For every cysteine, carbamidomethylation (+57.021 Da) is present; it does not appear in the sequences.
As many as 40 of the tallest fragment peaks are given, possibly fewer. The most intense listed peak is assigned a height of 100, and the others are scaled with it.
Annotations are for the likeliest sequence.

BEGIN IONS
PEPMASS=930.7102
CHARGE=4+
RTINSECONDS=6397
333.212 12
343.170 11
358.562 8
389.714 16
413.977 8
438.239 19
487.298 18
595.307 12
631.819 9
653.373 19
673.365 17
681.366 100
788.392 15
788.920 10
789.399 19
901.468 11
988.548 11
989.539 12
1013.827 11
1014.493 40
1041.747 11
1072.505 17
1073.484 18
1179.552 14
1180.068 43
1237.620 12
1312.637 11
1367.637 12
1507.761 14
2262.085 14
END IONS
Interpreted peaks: 487.298 = y4, 673.365 = y6, 788.392 = y7, 901.468 = y8, 1072.505 = y17++, 1179.552 = y19++, 1013.827 = y25+++, 343.170 = b3, 681.366 = b6, 389.714 = b7++, 438.239 = b8++, 988.548 = b9, 788.920 = b14++, 1014.493 = y9-H2O, 653.373 = a6
Peptide call: GERLPQPPICTIDVYMIMVKCWMIDADSRPK, 90%
Mass error: -1.3 ppm; Protein match: Epidermal growth factor receptor (EGFR, P00533); Location: 930-960; Taxon: Homo sapiens; Precursor neutral mass: 3718.812 Da; Residues the ladder does not order: G1-R3, L4-Q6, C10-I12, D13-V14, Y15-M23, A26-D27, S28-K31

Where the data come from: This one is from Homo sapiens. Conditions of this sample: material: cells; genotype: EGFR S1039A; extract: EGFR immunoprecipitate; method: AP-MS, Q Exactive. Digestion was done with trypsin. Fragmentation used: HCD.